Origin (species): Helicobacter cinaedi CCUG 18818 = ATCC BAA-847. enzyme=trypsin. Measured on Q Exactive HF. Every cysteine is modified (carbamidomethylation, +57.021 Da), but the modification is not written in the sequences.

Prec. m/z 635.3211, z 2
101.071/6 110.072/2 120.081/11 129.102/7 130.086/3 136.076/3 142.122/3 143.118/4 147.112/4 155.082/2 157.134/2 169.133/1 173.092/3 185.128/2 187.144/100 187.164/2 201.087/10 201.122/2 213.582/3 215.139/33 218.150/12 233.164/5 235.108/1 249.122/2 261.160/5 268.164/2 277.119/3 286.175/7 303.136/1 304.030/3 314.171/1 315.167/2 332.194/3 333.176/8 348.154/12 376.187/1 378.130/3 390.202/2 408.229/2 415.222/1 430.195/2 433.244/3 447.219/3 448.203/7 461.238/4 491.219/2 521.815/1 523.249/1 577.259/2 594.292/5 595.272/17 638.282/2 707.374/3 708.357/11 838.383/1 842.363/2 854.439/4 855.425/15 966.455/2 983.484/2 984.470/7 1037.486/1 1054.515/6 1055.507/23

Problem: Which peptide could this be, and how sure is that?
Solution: TLAEFLFDN[Deamidated]AK, 0.98

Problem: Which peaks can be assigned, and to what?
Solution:
187.14 a2
215.14 b2
1055.51 y9
595.27 y5
855.43 y7
348.15 int(AEF)
218.15 y2
708.36 y6
120.08 immonium F
201.09 int(AE)
333.18 y3
286.18 b3
984.47 y8
448.20 y4
129.10 y1-H2O
233.16 int(FL-CO)
261.16 int(FL)
461.24 int(LAEF)
147.11 y1
378.13 int(FDN[Deamidated])
277.12 int(EF)
173.09 int(AE-CO)
130.09 y1-NH3
430.20 y4-H2O
966.46 y8-H2O
577.26 y5-H2O
185.13 int(LA)
315.17 y3-H2O
249.12 int(EF-CO)
201.12 y2-NH3
157.13 int(LA-CO)
390.20 int(EFL)
268.16 b3-H2O
408.23 int(FLF)
415.22 b4
1037.49 y9-H2O
376.19 int(LFD)
314.17 int(LAE)